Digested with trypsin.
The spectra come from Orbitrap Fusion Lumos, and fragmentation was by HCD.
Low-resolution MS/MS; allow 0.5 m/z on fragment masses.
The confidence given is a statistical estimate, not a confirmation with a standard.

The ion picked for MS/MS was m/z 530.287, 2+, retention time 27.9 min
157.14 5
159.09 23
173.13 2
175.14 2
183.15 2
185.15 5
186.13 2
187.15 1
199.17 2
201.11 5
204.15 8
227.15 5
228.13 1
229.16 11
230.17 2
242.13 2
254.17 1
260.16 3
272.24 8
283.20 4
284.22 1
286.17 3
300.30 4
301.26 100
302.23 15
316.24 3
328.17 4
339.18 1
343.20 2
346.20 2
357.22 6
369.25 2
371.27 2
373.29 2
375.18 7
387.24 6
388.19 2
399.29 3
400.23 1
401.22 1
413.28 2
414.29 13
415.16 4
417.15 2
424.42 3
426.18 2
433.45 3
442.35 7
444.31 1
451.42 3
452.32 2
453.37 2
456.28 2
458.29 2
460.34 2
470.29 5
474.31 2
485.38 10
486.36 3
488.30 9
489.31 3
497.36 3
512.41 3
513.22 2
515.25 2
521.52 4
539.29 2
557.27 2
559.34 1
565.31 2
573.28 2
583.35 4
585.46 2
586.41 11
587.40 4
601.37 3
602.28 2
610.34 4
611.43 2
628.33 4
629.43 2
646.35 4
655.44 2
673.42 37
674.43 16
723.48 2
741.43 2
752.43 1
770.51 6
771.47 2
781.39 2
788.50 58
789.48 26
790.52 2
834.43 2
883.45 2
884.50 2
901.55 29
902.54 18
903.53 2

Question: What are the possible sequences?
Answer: SALDSTALPGK
Est. probability: 99%
Alternatives: none

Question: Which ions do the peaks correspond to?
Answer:
- 159.09: b2
- 204.15: y2
- 272.24: b3
- 283.20: y3-H2O
- 301.26: y3
- 387.24: b4
- 388.19: b4 M+1
- 414.29: y4
- 415.16: y4 M+1
- 485.38: y5
- 486.36: y5 M+1
- 586.41: y6
- 587.40: y6 M+1
- 628.33: b7-H2O
- 629.43: b7-H2O M+1
- 646.35: b7
- 655.44: y7-H2O
- 673.42: y7
- 674.43: y7 M+1
- 770.51: y8-H2O
- 788.50: y8
- 789.48: y8 M+1
- 883.45: y9-H2O
- 901.55: y9
- 902.54: y9 M+1